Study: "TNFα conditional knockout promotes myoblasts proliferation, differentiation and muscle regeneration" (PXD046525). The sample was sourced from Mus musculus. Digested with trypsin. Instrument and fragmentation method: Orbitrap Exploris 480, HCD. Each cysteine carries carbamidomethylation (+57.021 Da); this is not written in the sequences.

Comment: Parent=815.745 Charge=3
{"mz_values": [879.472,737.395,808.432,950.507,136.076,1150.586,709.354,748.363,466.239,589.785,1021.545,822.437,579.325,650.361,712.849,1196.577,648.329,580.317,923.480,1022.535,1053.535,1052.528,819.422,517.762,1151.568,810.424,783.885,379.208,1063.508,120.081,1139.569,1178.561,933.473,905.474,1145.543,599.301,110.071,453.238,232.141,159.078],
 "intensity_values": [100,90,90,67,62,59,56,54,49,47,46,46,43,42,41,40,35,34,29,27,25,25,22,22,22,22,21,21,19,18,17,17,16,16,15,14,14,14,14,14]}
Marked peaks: 232.141 is y2, 379.208 is y3, 466.239 is y4, 579.325 is y5, 650.361 is y6, 737.395 is y7, 808.432 is y8, 879.472 is y9, 950.507 is y10, 1021.545 is y11, 1150.586 is y12, 933.473 is y19++, 580.317 is b5, 709.354 is b6, 822.437 is b7, 923.480 is b8, 1052.528 is b9, 1139.569 is b10, 1196.577 is b11, 648.329 is b12++, 712.849 is b13++, 748.363 is b14++, 783.885 is b15++, 905.474 is b8-H2O, 453.238 is b8-H2O++, 517.762 is b9-H2O++, 1178.561 is b11-H2O, 589.785 is b11-H2O++, 159.078 is internal-AS, 110.071 is immonium H, 120.081 is immonium F, 1053.535 is b9 iso1
Proposed peptide: HETVLELTESGVEAAAASAISFGR (0.99)
Mods: none
Chemical formula: C105H169N29O38
Backbone bonds with an ion: 18 of 23
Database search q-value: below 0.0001
Protein: Plasma protease C1 inhibitor (Serping1, P97290)
Protein positions: 447-470
Protein's organism: Mus musculus
Order not fixed by the main ion series: H1-L5, G23-R24